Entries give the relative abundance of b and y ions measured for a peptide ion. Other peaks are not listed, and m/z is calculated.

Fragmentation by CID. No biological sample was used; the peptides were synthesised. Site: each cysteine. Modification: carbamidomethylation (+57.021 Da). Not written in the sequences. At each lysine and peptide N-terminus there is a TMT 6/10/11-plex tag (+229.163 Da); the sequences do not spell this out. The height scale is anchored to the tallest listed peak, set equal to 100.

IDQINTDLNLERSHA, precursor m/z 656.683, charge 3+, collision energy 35
[227.11, 4] (y2)
[235.63, 3] (y4++)
[300.15, 1] (y5++)
[314.15, 8] (y3)
[343.25, 11] (b1)
[356.69, 8] (y6++)
[413.71, 8] (y7++)
[458.28, 38] (b2)
[470.25, 64] (y4)
[527.77, 10] (y9++)
[578.29, 8] (y10++)
[586.34, 75] (b3)
[599.29, 70] (y5)
[635.31, 33] (y11++)
[691.85, 7] (y12++)
[699.42, 81] (b4)
[712.37, 40] (y6)
[755.88, 14] (y13++)
[813.47, 34] (b5)
[826.42, 70] (y7)
[827.95, 96] (b12++)
[871.47, 100] (b13++)
[914.51, 12] (b6)
[939.50, 19] (y8)
[1029.54, 56] (b7)
[1054.53, 11] (y9)
[1142.63, 8] (b8)
[1155.58, 8] (y10)
[1256.67, 4] (b9)
[1269.62, 3] (y11)

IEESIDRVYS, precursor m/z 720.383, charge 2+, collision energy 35
[269.11, 2] (y2)
[343.25, 7] (b1)
[368.18, 2] (y3)
[376.70, 3] (y6++)
[472.30, 12] (b2)
[524.28, 30] (y4)
[536.80, 27] (b7++)
[549.26, 5] (y9++)
[586.33, 14] (b8++)
[601.34, 13] (b3)
[639.31, 9] (y5)
[667.86, 31] (b9++)
[688.37, 100] (b4)
[752.39, 2] (y6)
[801.46, 7] (b5)
[839.43, 10] (y7)
[916.48, 34] (b6)
[968.47, 9] (y8)
[1097.51, 10] (y9)
[1171.65, 2] (b8)

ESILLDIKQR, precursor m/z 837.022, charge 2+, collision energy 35
[359.21, 10] (b1)
[444.78, 3] (y5++)
[446.24, 12] (b2)
[557.86, 2] (y7++)
[559.33, 17] (b3)
[614.40, 1] (y8++)
[657.92, 14] (y9++)
[660.44, 6] (y3)
[672.41, 21] (b4)
[685.94, 5] (b8++)
[749.97, 12] (b9++)
[773.52, 100] (y4)
[785.50, 13] (b5)
[888.55, 16] (y5)
[900.52, 83] (b6)
[1001.63, 16] (y6)
[1013.61, 3] (b7)
[1114.71, 20] (y7)
[1227.80, 5] (y8)
[1314.83, 14] (y9)
[1370.87, 3] (b8)
[1498.92, 7] (b9)

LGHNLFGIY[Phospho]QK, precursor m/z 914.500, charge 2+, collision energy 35
[343.25, 26] (b1)
[376.28, 81] (y1)
[400.28, 22] (b2)
[504.33, 15] (y2)
[532.77, 3] (y6++)
[537.33, 33] (b3)
[541.32, 3] (b8++)
[589.31, 1] (y7++)
[646.34, 3] (y8++)
[651.38, 62] (b4)
[726.87, 1] (b10++)
[743.38, 9] (y10++)
[747.36, 64] (y3)
[764.46, 100] (b5)
[860.45, 18] (y4)
[917.47, 7] (y5)
[968.55, 21] (b7)
[1064.54, 76] (y6)
[1081.64, 60] (b8)
[1177.62, 59] (y7)
[1291.66, 30] (y8)
[1324.67, 12] (b9)
[1428.72, 17] (y9)
[1452.72, 20] (b10)
[1485.75, 18] (y10)

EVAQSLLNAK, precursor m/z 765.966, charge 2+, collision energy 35
[359.21, 37] (b1)
[376.28, 43] (y1)
[447.31, 22] (y2)
[458.28, 27] (b2)
[501.81, 7] (y7++)
[529.32, 25] (b3)
[537.33, 2] (y8++)
[561.36, 49] (y3)
[657.38, 37] (b4)
[674.44, 41] (y4)
[744.41, 100] (b5)
[787.52, 15] (y5)
[857.49, 32] (b6)
[874.56, 40] (y6)
[970.58, 36] (b7)
[1002.61, 20] (y7)
[1073.65, 42] (y8)
[1084.62, 24] (b8)
[1155.66, 27] (b9)
[1172.72, 31] (y9)

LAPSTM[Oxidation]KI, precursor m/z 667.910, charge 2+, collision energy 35
[343.25, 3] (b1)
[414.29, 5] (b2)
[636.40, 100] (y3)
[921.53, 4] (y6)
[992.56, 2] (y7)

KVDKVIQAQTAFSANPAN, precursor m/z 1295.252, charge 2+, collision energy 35
[587.43, 4] (b1)
[686.50, 4] (b2)
[720.33, 2] (y7)
[791.37, 1] (y8)
[801.52, 36] (b3)
[849.55, 15] (b9++)
[892.42, 1] (y9)
[900.07, 15] (b10++)
[935.59, 32] (b11++)
[1009.12, 34] (b12++)
[1052.64, 23] (b13++)
[1088.16, 21] (b14++)
[1145.18, 100] (b15++)
[1158.78, 5] (b4)
[1193.71, 8] (b16++)
[1229.23, 18] (b17++)
[1257.85, 10] (b5)
[1370.93, 15] (b6)
[1498.99, 12] (b7)
[1570.03, 7] (b8)
[1698.09, 8] (b9)
[1788.98, 5] (y15)
[1799.14, 4] (b10)
[1870.17, 6] (b11)

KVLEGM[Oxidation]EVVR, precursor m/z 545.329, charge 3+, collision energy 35
[294.22, 1] (b1++)
[343.75, 2] (b2++)
[373.26, 1] (y3)
[400.29, 3] (b3++)
[464.82, 4] (b4++)
[524.28, 100] (y9++)
[631.36, 2] (b7++)
[649.33, 3] (y5)
[680.90, 2] (b8++)
[706.36, 3] (y6)
[730.43, 3] (b9++)

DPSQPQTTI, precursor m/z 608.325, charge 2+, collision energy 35
[233.15, 6] (y2)
[334.20, 3] (y3)
[345.20, 6] (b1)
[529.28, 8] (b3)
[559.31, 95] (y5)
[657.34, 100] (b4)
[687.37, 5] (y6)
[871.45, 6] (y8)
[882.45, 9] (b6)
[983.50, 16] (b7)

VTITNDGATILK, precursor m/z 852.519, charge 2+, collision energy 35
[329.24, 19] (b1)
[376.28, 28] (y1)
[430.29, 22] (b2)
[489.36, 29] (y2)
[543.37, 22] (b3)
[602.44, 14] (y3)
[644.42, 14] (b4)
[703.49, 16] (y4)
[758.46, 11] (b5)
[774.53, 10] (y5)
[831.55, 100] (y6)
[873.49, 83] (b6)
[930.51, 7] (b7)
[946.58, 14] (y7)
[1001.55, 14] (b8)
[1060.62, 18] (y8)
[1102.59, 13] (b9)
[1161.67, 41] (y9)
[1215.68, 11] (b10)
[1274.75, 12] (y10)
[1328.76, 20] (b11)
[1375.80, 35] (y11)

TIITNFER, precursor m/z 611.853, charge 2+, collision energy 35
[175.12, 15] (y1)
[304.16, 6] (y2)
[331.22, 51] (b1)
[444.30, 68] (b2)
[446.75, 5] (y7++)
[451.23, 12] (y3)
[557.39, 88] (b3)
[565.27, 17] (y4)
[658.43, 40] (b4)
[666.32, 38] (y5)
[772.48, 78] (b5)
[779.40, 60] (y6)
[892.49, 71] (y7)
[919.55, 43] (b6)
[1048.59, 100] (b7)

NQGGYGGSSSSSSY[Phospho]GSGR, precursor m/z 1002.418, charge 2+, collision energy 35
[319.17, 3] (y3)
[344.21, 24] (b1)
[376.19, 14] (y4)
[472.27, 44] (b2)
[484.18, 2] (y9++)
[527.70, 1] (y10++)
[529.29, 30] (b3)
[571.21, 1] (y11++)
[586.31, 27] (b4)
[599.72, 2] (y12++)
[619.22, 16] (y5)
[628.23, 3] (y13++)
[706.26, 34] (y6)
[709.76, 2] (y14++)
[749.38, 82] (b5)
[793.29, 43] (y7)
[806.40, 48] (b6)
[830.82, 5] (y17++)
[863.42, 55] (b7)
[880.32, 45] (y8)
[950.45, 57] (b8)
[967.35, 100] (y9)
[1037.48, 57] (b9)
[1054.38, 30] (y10)
[1124.52, 57] (b10)
[1141.42, 34] (y11)
[1198.44, 29] (y12)
[1211.55, 44] (b11)
[1255.46, 63] (y13)
[1298.58, 27] (b12)
[1385.61, 14] (b13)
[1418.52, 25] (y14)
[1475.54, 32] (y15)
[1532.56, 37] (y16)
[1628.64, 17] (b14)
[1660.62, 2] (y17)
[1685.66, 5] (b15)
[1772.70, 3] (b16)
[1829.72, 18] (b17)